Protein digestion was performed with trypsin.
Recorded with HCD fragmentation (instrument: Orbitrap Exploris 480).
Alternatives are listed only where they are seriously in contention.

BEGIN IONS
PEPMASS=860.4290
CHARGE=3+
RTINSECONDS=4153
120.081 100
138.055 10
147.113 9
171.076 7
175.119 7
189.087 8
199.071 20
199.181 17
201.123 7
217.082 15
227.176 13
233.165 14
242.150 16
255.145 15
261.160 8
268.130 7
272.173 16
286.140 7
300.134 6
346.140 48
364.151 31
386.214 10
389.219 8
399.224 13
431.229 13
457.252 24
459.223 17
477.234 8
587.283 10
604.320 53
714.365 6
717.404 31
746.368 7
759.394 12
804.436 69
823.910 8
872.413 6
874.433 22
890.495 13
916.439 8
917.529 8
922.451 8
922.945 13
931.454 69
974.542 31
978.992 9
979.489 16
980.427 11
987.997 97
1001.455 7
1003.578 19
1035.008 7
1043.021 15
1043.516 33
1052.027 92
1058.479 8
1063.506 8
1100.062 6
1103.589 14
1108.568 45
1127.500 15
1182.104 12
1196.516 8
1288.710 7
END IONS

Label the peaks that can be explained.
y1 175.119, y2 272.173, y3 386.214, y4 457.252, y5 604.320, y6 717.404, y7 804.436, y9 974.542, y10 1103.589, y13 2+ 759.394, y14 2+ 823.910, y15 2+ 874.433, y16 2+ 931.454, y17 2+ 987.997, y18 2+ 1052.027, y19 2+ 1108.568, y20 2+ 1182.104, b2 217.082, b3 364.151, b4 477.234, y2-NH3 255.145, y16-H2O 2+ 922.451, y17-H2O 2+ 978.992, y18-H2O 2+ 1043.021, y18-NH3 2+ 1043.516, y19-NH3 2+ 1100.062, b2-H2O 199.071, b3-H2O 346.140, b4-H2O 459.223, b5-H2O 587.283, b8-NH3 916.439, b16-H2O 2+ 922.945, a2 189.087, LS internal 201.123, FL-CO internal 233.165, LQ internal 242.150, FL internal 261.160, FLQ internal 389.219, F immonium 120.081, y17-H2O 2+ iso1 979.489

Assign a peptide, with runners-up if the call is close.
{"ESFLQLNTEREEEGLSLFANPR": "99%"}

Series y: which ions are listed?
y1, y2, y3, y4, y5, y6, y7, y9, y10, y13, y14, y15, y16, y17, y18, y19 and y20.

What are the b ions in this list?
b2, b3 and b4.

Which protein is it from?
DNA ligase (ligA, A0A857DJJ1), residues 178 to 199.